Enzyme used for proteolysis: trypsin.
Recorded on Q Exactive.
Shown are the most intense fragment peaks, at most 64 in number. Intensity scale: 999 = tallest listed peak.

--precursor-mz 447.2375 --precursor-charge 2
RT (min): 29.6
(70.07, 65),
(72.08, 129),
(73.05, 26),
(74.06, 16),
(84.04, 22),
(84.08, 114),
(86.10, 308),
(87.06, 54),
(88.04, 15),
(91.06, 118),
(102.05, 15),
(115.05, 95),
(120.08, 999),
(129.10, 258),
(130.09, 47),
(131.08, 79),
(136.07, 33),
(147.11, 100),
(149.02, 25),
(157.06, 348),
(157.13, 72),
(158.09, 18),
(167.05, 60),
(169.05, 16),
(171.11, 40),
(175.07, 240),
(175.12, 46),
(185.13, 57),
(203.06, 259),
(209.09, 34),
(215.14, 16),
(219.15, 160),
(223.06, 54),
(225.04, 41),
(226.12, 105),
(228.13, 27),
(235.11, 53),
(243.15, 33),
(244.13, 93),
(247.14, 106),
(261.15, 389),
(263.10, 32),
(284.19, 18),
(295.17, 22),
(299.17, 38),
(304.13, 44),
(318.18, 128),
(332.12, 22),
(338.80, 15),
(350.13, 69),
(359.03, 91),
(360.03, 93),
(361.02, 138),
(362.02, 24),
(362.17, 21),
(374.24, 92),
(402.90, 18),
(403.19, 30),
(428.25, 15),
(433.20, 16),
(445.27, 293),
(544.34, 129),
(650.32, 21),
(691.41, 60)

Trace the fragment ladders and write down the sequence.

The precursor ion (m/z 447.2375, charge 2+) has a neutral mass of 892.460 Da.

y ladder from the C-terminus, baseline water + proton = 19.018:
y1 147.11: +128.09 = K
y2 261.15: +114.04 = N
y3 374.24: +113.09 = L/I
y4 445.27: +71.03 = A
y5 544.34: +99.07 = V
y6 691.41: +147.07 = F
Taking the last y ion from MH+ leaves 202.06 = a gap (could be A + M, or C + V, or D + S, in either order)

b ladder as read from the N-terminus, with a proton (1.007) as the base:
b2 203.06: +202.05 = a gap (could be D + S, in either order)
b3 350.13: +147.07 = F

These singly charged ions give only part of the sequence: [202.05]FVALNK. Read L as L or I.

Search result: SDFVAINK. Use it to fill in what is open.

202.05: SD, 202.059 by calculation
Total: 892.465 Da calculated, 892.460 Da from the precursor.

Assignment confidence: firm, 99%
Peak identities: {"147.11": "y1", "261.15": "y2", "374.24": "y3", "445.27": "y4", "544.34": "y5", "691.41": "y6", "203.06": "b2", "350.13": "b3", "129.10": "y1-18", "130.09": "y1-17", "243.15": "y2-18", "244.13": "y2-17", "428.25": "y4-17", "332.12": "b3-18", "175.07": "a2", "157.13": "int AI-28", "171.11": "int VA", "185.13": "int AI", "219.15": "int FV-28", "228.13": "int IN", "235.11": "int DF-28", "247.14": "int FV", "263.10": "int DF", "284.19": "int VAI", "299.17": "int AIN", "318.18": "int FVA", "362.17": "int DFV", "433.20": "int DFVA", "72.08": "V immonium", "84.08": "K-17 immonium", "86.10": "L/I immonium", "87.06": "N immonium", "88.04": "D immonium", "120.08": "F immonium"}